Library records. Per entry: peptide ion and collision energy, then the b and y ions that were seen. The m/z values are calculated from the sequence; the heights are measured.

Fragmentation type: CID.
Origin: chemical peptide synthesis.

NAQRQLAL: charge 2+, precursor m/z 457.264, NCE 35
132.102,0.02 (y1);
186.087,0.04 (b2);
203.139,0.18 (y2);
314.146,0.03 (b3);
316.223,0.02 (y3);
356.198,0.13 (b6++);
364.724,0.02 (y6++);
391.717,1.00 (b7++);
400.243,0.05 (y7++);
444.282,0.03 (y4);
470.247,0.03 (b4);
598.306,0.05 (b5);
600.383,0.07 (y5);
711.390,0.34 (b6);
728.441,0.11 (y6);
782.427,0.16 (b7)

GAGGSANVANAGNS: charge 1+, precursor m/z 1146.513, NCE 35
330.141,0.04 (b5);
401.178,0.04 (b6);
533.231,0.13 (y6);
614.289,0.31 (b8);
685.326,0.10 (b9);
746.343,0.05 (y8);
799.369,0.40 (b10);
817.380,0.17 (y9);
870.406,1.00 (b11);
904.412,0.17 (y10);
927.428,0.23 (b12);
961.433,0.12 (y11);
1018.455,0.35 (y12);
1041.471,0.94 (b13)

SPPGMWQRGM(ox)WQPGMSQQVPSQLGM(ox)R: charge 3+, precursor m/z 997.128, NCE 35
379.176,0.03 (y3);
402.705,0.02 (y7++);
452.239,0.01 (y8++);
492.260,0.02 (y4);
499.237,0.01 (b9++);
572.755,0.01 (b10++);
620.318,0.03 (y5);
623.814,0.02 (y11++);
656.286,0.02 (b6);
665.795,0.02 (b11++);
689.334,0.01 (y12++);
707.350,0.04 (y6);
729.824,0.31 (b12++);
766.371,0.72 (y14++);
778.350,0.02 (b13++);
784.345,0.03 (b7);
804.403,1.00 (y7);
806.861,0.09 (b14++);
830.401,0.07 (y15++);
872.381,0.16 (b15++);
903.472,0.16 (y8);
915.897,0.10 (b16++);
923.440,0.02 (y16++);
940.446,0.07 (b8);
979.927,0.29 (b17++);
1025.469,0.02 (y18++);
1031.530,0.08 (y9);
1043.956,0.07 (b18++);
1093.490,0.94 (b19++);
1103.519,0.04 (y19++);
1144.503,0.05 (b10);
1159.589,0.08 (y10);
1167.549,0.02 (y20++);
1185.532,0.03 (b21++);
1246.621,0.14 (y11);
1249.562,0.05 (b22++);
1260.588,0.08 (y21++);
1306.104,0.06 (b23++);
1326.109,0.02 (y22++);
1330.582,0.07 (b11);
1354.619,0.06 (y23++);
1377.661,0.02 (y12);
1403.146,0.31 (y24++);
1408.132,0.02 (b25++);
1434.683,0.01 (y13);
1458.641,0.38 (b12);
1531.736,0.21 (y14);
1743.755,0.03 (b15)

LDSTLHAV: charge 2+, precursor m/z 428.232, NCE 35
189.123,0.04 (y2);
229.118,0.56 (b2);
314.177,0.01 (y6++);
316.150,0.06 (b3);
326.182,0.09 (y3);
334.174,0.01 (b6++);
369.693,0.15 (b7++);
371.690,0.12 (y7++);
417.198,0.03 (b4);
439.266,0.14 (y4);
530.282,0.02 (b5);
540.314,0.08 (y5);
627.346,1.00 (y6);
667.341,0.04 (b6);
738.378,0.06 (b7);
742.373,0.15 (y7)

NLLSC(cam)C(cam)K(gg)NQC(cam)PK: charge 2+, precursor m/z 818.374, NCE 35
244.166,0.09 (y2);
341.218,0.21 (b3);
404.196,0.22 (y3);
428.250,0.10 (b4);
524.737,0.11 (y7++);
532.255,0.13 (y4);
552.750,0.04 (b8++);
588.281,0.22 (b5);
604.752,0.12 (y8++);
616.779,0.05 (b9++);
646.298,0.36 (y5);
648.268,0.56 (y9++);
696.794,0.06 (b10++);
704.810,1.00 (y10++);
745.321,0.09 (b11++);
748.312,0.11 (b6);
761.352,0.75 (y11++);
888.436,0.17 (y6);
990.450,0.12 (b7);
1048.466,0.34 (y7);
1208.497,0.33 (y8);
1232.551,0.14 (b9);
1295.529,0.73 (y9);
1392.582,0.33 (b10);
1408.613,0.18 (y10);
1489.635,0.02 (b11);
1521.697,0.02 (y11)

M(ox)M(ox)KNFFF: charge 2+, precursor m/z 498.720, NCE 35
166.086,0.30 (y1);
295.078,0.10 (b2);
313.155,0.90 (y2);
342.646,0.03 (b5++);
416.180,1.00 (b6++);
423.173,0.03 (b3);
425.202,0.03 (y6++);
460.223,0.03 (y3);
537.216,0.07 (b4);
684.284,0.35 (b5);
702.361,0.12 (y5);
831.353,0.55 (b6);
849.396,0.03 (y6)